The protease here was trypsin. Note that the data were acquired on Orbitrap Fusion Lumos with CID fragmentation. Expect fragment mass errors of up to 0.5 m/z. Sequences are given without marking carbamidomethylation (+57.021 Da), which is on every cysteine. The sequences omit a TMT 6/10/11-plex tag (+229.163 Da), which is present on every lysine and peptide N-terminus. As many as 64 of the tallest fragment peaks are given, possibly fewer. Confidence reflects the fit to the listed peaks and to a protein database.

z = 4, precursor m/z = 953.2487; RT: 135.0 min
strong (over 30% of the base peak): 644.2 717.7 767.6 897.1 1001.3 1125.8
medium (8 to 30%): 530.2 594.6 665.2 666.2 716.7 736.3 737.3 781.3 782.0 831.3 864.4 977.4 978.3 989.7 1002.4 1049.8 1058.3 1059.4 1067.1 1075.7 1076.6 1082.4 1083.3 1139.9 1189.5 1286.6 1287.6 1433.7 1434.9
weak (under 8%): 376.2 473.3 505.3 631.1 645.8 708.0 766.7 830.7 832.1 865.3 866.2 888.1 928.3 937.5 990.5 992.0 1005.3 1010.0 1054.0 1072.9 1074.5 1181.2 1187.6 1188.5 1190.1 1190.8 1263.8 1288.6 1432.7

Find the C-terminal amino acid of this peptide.
It is lysine (K).

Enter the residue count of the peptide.
Peptide length = 32 residues.

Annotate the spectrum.
- 376.2: y1
- 505.3: y2
- 665.2: y3
- 736.3: y4
- 864.4: y5
- 977.4: y6
- 1076.6: y7
- 1432.7: y11
- 716.7: y11^2
- 781.3: y12^2
- 831.3: y13^2
- 989.7: y16^2
- 1082.4: y18^2
- 1139.9: y19^2
- 1187.6: b10
- 1286.6: b11
- 644.2: b11^2
- 1433.7: b12
- 1010.0: b18^2
- 1075.7: b19^2
- 1059.4: y7-NH3
- 1189.5: b21^2 or y20^2
- 666.2: y3+i
- 737.3: y4+i
- 865.3: y5+i
- 978.3: y6+i
- 1188.5: b10+i
- 1434.9: b12+i

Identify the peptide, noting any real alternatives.
TGTAASNLIEVFVDGQSVMVEPGTTVLQACEK (99%)

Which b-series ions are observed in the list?
b10, b11, b12, b18 and b19.

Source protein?
NADH-ubiquinone oxidoreductase 75 kDa subunit, mitochondrial (Ndufs1, Q91VD9), residues 24 to 55.